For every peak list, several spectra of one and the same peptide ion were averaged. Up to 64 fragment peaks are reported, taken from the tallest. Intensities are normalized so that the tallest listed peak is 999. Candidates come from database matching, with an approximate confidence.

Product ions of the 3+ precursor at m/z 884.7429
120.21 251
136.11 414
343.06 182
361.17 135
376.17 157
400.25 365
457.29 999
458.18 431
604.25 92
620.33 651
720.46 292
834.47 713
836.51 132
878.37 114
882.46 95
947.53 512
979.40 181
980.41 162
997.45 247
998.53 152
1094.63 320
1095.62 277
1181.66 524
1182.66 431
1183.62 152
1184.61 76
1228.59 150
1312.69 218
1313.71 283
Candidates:
  EAC[+57.0215]DSGLYTMVIMSFLDVYGPQR (fairly confident)
Mods: carbamidomethylation on C3
Formula: C116H178N28O37S3
Explained intensity: 77%
Bond coverage: 10 of 22
Peak identities:
120.21 251 immonium F
136.11 414 immonium Y
343.06 182 b3-18
361.17 135 b3
376.17 157 unassigned
400.25 365 y3
457.29 999 y4
458.18 431 unassigned
604.25 92 unassigned
620.33 651 y5
720.46 292 unassigned
834.47 713 y7
836.51 132 unassigned
878.37 114 b8-18
882.46 95 unassigned
947.53 512 y8
979.40 181 b9-18
980.41 162 unassigned
997.45 247 b9
998.53 152 b9 13C
1094.63 320 y9
1095.62 277 y9 13C
1181.66 524 y10
1182.66 431 y10 13C
1183.62 152 unassigned
1184.61 76 unassigned
1228.59 150 unassigned
1312.69 218 y11
1313.71 283 unassigned

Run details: Origin (species): Zea mays. Fragmentation was carried out by HCD. Fragment masses are of low resolution, good to about 0.5 m/z.